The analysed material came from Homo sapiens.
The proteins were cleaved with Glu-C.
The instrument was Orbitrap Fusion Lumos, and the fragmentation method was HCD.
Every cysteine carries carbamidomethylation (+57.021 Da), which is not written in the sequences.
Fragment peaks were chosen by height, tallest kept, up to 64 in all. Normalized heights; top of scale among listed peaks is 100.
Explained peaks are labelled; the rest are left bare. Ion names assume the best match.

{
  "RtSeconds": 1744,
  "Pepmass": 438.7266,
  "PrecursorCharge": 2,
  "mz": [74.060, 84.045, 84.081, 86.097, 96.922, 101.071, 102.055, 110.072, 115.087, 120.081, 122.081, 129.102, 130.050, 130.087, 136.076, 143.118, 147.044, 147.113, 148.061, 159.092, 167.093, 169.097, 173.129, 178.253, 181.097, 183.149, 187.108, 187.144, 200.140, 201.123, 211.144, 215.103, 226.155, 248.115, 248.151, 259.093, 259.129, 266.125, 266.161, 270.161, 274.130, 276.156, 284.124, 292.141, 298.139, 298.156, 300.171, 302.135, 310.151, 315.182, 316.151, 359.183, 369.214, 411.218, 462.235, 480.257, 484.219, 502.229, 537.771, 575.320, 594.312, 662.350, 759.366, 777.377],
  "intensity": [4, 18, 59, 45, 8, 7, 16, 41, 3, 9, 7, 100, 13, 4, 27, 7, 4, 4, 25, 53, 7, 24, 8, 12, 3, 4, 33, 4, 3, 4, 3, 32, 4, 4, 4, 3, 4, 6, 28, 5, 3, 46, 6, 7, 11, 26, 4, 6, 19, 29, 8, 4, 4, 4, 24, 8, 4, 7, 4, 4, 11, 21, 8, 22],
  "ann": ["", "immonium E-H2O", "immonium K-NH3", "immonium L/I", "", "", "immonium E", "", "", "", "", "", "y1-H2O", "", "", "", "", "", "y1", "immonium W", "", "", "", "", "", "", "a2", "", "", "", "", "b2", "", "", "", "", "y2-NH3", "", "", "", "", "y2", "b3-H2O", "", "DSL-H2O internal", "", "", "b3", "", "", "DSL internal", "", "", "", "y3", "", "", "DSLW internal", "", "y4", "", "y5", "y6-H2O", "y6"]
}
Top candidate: VDSLWKE
Estimated confidence: 99%
Modified residues: none
Chemical formula: C40H61N9O13
Calculated mass: 875.4389 Da
Backbone bonds with an ion: 6 of 6
Order taken from the database: none